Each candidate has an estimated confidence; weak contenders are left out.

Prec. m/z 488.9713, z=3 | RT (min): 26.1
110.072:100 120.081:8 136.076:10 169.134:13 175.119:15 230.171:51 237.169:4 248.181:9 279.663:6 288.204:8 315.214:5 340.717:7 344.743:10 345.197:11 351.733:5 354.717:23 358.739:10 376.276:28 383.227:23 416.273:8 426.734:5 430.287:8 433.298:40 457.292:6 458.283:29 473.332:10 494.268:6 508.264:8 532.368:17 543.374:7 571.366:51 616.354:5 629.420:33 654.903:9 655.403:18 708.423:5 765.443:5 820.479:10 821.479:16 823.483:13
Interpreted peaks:
  110.072 immonium H
  230.171 intact tag
  315.214 y(4)^2
  345.197 b(1)
  354.717 b(4)^2
  376.276 y(1)
  383.227 b(5)^2
  416.273 y(2)-NH3
  430.287 a(2)
  433.298 y(2)
  458.283 b(2)
  532.368 y(3)
  543.374 a(3)
  571.366 b(3)
  629.420 y(4)
  708.423 b(4)
  765.443 b(5)
Peptide candidates:
- (+229.16)-DLIHGAPVGK(+229.16) (confident, 99%)
Elemental formula: C61[13C]8H115N15[15N]2O17
Theoretical neutral mass: 1463.8866 Da
Precursor error: +3.7 ppm
Matched intensity: 68%
Cleavages seen: 9 of 9
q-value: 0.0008
Neutral mass: 1463.892 Da
Residues whose order the peaks leave open: none

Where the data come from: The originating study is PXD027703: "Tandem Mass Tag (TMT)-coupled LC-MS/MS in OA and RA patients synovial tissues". Taxonomy: Homo sapiens. Conditions of this sample: run type: fraction series; material: synovial tissue; mixed groups: rheumatoid arthritis pools and osteoarthritis pools; extract: high pH reversed-phase peptide fraction. The peptides come from proteins digested with trypsin. Peptides were fragmented with HCD and the spectra were recorded on Q Exactive.